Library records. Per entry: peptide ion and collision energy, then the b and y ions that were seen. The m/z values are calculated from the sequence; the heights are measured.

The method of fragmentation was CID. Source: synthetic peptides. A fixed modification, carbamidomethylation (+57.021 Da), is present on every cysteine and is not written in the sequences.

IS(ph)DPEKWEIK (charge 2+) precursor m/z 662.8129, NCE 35
[260.197:88] y2
[281.090:5] b2
[352.211:5] y5++
[389.239:13] y3
[396.117:12] b3
[465.258:55] y7++
[468.697:5] b7++
[493.169:2] b4
[522.772:84] y8++
[533.218:13] b8++
[575.319:30] y4
[589.760:20] b9++
[606.271:100] y9++
[622.212:27] b5
[703.414:15] y5
[750.307:8] b6
[832.456:3] y6
[929.509:36] y7
[936.386:13] b7
[1044.536:13] y8
[1065.429:13] b8
[1178.513:10] b9
[1211.534:2] y9

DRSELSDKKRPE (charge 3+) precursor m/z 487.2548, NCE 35
[244.609:3] b4++
[245.113:7] y2
[265.158:3] y4++
[272.135:3] b2
[329.206:100] y5++
[386.719:10] y6++
[401.214:15] y3
[402.180:6] b7++
[430.235:15] y7++
[466.228:10] b8++
[486.777:1] y8++
[529.309:57] y4
[530.275:22] b9++
[594.815:11] y10++
[601.294:15] b5
[608.326:11] b10++
[656.852:1] b11++
[657.404:11] y5
[688.326:15] b6
[772.431:4] y6
[803.353:72] b7
[859.463:1] y7
[931.448:3] b8

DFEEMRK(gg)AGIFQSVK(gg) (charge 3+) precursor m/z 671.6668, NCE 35
[261.156:76] y1
[263.103:21] b2
[288.161:2] y4++
[360.224:17] y2
[361.695:5] y5++
[392.145:19] b3
[404.668:2] b6++
[418.237:2] y6++
[446.748:8] y7++
[447.256:29] y3
[482.267:3] y8++
[521.188:19] b4
[525.737:13] b7++
[561.256:48] b8++
[575.315:12] y4
[589.767:22] b9++
[603.336:7] y9++
[646.309:88] b10++
[652.228:57] b5
[681.386:9] y10++
[719.843:19] b11++
[722.383:66] y5
[746.906:26] y11++
[783.872:40] b12++
[808.329:13] b6
[811.428:48] y12++
[827.388:36] b13++
[835.467:18] y6
[875.949:78] y13++
[876.922:100] b14++
[892.489:61] y7
[963.526:7] y8
[1050.467:3] b7
[1121.504:6] b8
[1178.526:2] b9
[1291.610:5] b10
[1361.765:1] y10

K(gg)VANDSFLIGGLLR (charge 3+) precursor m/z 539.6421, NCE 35
[288.203:7] y2
[314.711:11] y6++
[342.214:2] b2
[365.180:1] b6++
[371.253:8] y7++
[401.287:4] y3
[413.251:1] b3
[438.714:4] b7++
[444.787:3] y8++
[458.309:32] y4
[495.256:54] b8++
[515.330:100] y5
[527.294:1] b4
[551.798:36] b9++
[580.309:23] b10++
[608.820:4] b11++
[628.414:29] y6
[642.321:2] b5
[665.362:11] b12++
[721.904:4] b13++
[729.353:2] b6
[741.498:5] y7
[876.421:11] b7
[989.505:16] b8

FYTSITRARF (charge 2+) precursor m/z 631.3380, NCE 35
[311.139:3] b2
[393.224:2] y3
[412.187:1] b3
[425.748:1] y7++
[476.272:2] y8++
[549.326:19] y4
[557.804:100] y9++
[869.452:1] b7
[940.489:1] b8